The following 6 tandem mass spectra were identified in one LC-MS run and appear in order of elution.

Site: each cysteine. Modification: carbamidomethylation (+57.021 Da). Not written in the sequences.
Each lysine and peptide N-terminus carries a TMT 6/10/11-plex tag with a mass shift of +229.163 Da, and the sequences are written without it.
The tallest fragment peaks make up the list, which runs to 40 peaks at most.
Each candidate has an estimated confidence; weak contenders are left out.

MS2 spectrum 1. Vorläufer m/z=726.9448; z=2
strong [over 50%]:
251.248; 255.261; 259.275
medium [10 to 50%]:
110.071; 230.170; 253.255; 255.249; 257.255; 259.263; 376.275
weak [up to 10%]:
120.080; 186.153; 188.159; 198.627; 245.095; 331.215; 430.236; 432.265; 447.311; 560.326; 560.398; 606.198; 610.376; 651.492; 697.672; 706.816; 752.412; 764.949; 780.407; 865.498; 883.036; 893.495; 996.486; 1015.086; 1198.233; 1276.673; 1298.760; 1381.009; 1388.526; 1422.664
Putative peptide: TTQGYLALK (0.90)
Protein: Eukaryotic translation initiation factor 3 subunit H (MGAL_10B032148, A0A8B6CXE3)
Interpreted peaks: 230.17: whole tag, 331.22: b1, 376.28: y1, 432.27: b2, 560.33: b3, 560.40: y3, 752.41: a5, 780.41: b5, 865.50: a6, 893.50: b6

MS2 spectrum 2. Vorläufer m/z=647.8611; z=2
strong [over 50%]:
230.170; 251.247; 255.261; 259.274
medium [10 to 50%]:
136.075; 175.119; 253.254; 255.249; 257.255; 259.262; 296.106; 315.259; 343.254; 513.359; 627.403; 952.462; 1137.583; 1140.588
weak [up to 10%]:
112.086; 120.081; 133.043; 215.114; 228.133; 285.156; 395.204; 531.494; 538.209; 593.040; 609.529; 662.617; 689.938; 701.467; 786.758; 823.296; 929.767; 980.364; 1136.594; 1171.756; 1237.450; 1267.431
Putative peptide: IGINICYGR (0.98)
Protein: Beta-ureidopropionase (MGAL_10B078571, A0A8B6BRQ2)
Interpreted peaks: 112.09: imm. R-NH3, 133.04: imm. C(cam), 136.08: imm. Y, 175.12: y1, 215.11: y2-NH3, 230.17: whole tag, 315.26: a1, 343.25: b1, 395.20: y3, 513.36: b3, 538.21: y4-NH3, 627.40: b4, 952.46: y8

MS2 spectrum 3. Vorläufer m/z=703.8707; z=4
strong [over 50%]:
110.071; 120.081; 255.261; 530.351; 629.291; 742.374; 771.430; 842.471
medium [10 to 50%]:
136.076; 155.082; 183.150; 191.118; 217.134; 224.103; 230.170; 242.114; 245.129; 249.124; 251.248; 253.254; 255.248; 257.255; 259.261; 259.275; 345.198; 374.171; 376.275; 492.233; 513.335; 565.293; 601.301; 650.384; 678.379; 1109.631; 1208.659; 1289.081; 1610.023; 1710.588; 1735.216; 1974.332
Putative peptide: DM(ox)HIPGSPFEFTVGPIAGGGSHK (0.90)
Protein: Calponin-homology (CH) domain-containing protein (MGAL_10B092334B, A0A8B6CEG0)
Interpreted peaks: 110.07: imm. H, 120.08: imm. F, 155.08: int(PG), 217.13: int(PF-CO), 224.10: int(PGS-H2O), 230.17: whole tag, 242.11: int(PGS), 245.13: int(PF), 249.12: int(FT), 345.20: b1, 374.17: int(PFE), 376.28: y1, 492.23: b2, 513.34: y2, 565.29: b3-CH4SO, 601.30: a3, 629.29: b3, 678.38: b4-CH4SO, 742.37: b4, 771.43: y6, 842.47: y7, 1109.63: y10

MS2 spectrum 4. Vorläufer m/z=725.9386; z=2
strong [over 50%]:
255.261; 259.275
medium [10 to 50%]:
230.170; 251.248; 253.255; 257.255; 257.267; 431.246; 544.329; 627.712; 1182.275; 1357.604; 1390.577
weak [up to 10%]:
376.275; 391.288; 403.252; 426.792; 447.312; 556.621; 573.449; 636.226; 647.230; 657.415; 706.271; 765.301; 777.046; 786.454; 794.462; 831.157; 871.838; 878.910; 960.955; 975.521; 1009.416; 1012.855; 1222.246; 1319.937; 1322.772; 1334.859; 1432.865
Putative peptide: NSLLEFAAK (0.90)
Protein: calcium/calmodulin-dependent protein kinase (MGAL_10B033051, A0A8B6CT41)
Interpreted peaks: 230.17: whole tag, 376.28: y1, 403.25: a2, 431.25: b2, 447.31: y2, 544.33: b3, 657.42: b4, 786.45: b5, 794.46: y5

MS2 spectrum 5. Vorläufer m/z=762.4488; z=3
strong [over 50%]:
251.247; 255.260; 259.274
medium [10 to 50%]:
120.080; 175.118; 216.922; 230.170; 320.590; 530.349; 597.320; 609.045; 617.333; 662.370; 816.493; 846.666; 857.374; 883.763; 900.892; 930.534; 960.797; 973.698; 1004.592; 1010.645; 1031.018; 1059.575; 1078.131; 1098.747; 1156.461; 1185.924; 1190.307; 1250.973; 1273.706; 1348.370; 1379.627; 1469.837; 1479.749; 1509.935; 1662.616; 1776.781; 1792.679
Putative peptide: DKNPVTIETVLGSIANR (0.90)
Protein: Arachidonate 5-lipoxygenase (MGAL_10B037563, A0A8B6EVT8)
Interpreted peaks: 175.12: y1, 230.17: whole tag, 617.33: y6, 816.49: b3, 930.53: y9, 1059.58: y10, 1273.71: y12, 1469.84: y14

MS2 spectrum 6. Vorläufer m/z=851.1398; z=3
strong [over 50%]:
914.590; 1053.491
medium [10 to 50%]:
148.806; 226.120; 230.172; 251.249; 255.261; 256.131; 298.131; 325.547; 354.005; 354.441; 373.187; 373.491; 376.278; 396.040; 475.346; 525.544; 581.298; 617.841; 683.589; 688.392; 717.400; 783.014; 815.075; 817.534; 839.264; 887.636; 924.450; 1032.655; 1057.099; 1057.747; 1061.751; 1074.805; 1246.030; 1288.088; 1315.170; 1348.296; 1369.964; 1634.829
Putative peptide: MGYAGNTEPQFIVPSAIAVK (0.90)
Protein: Actin-related protein 3 (MGAL_10B075823, A0A8B6HDJ4)
Interpreted peaks: 230.17: whole tag, 256.13: int(PSA), 373.19: int(PQF), 376.28: y1, 475.35: y2, 581.30: b3, 817.53: y6, 914.59: y7, 924.45: b7, 1053.49: b8

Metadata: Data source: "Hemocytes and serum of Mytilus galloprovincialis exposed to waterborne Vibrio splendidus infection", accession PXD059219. Organism of origin: Mytilus galloprovincialis. The digest was prepared with trypsin. What were the spectra measured on? LTQ Orbitrap Elite.